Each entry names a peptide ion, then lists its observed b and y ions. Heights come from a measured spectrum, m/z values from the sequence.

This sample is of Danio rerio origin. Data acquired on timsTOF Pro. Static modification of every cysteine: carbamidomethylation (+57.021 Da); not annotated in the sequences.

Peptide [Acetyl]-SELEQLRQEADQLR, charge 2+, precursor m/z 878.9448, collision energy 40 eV
    372.1765 → 100 "b3"
    416.2616 → 74 "y3"
    501.2191 → 47 "b4"
    531.2885 → 66 "y4"
    602.3256 → 15 "y5"
    629.2777 → 39 "b5"
    731.3682 → 16 "y6"
    742.3618 → 35 "b6"
    859.4268 → 61 "y7"
    1155.5641 → 19 "b9"
    1226.6012 → 15 "b10"
    1341.6281 → 71 "b11"
    1469.6866 → 15 "b12"

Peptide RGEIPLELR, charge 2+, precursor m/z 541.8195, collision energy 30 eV
    288.2030 → 100 "y2"
    343.1725 → 17 "b3"
    417.2456 → 50 "y3"
    456.2565 → 70 "b4"
    530.3297 → 50 "y4"
    553.3093 → 75 "b5"
    627.3824 → 85 "y5"
    666.3933 → 68 "b6"
    740.4665 → 17 "y6"
    795.4359 → 90 "b7"
    869.5091 → 53 "y7"
    908.5200 → 22 "b8"
    926.5306 → 58 "y8"

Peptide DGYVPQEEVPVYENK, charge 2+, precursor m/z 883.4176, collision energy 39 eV
    261.1557 → 43 "y2"
    336.1190 → 25 "b3"
    390.1983 → 67 "y3"
    435.1874 → 71 "b4"
    553.2617 → 29 "y4"
    749.3828 → 100 "y6"
    848.4512 → 40 "y7"
    977.4938 → 26 "y8"
    1017.4524 → 7 "b9"
    1106.5364 → 7 "y9"
    1331.6478 → 14 "y11"

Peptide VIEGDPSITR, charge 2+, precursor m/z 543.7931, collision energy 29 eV
    476.2827 → 11 "y4"
    514.2507 → 8 "b5"
    573.3355 → 100 "y5"
    688.3624 → 40 "y6"
    745.3839 → 50 "y7"
    874.4265 → 30 "y8"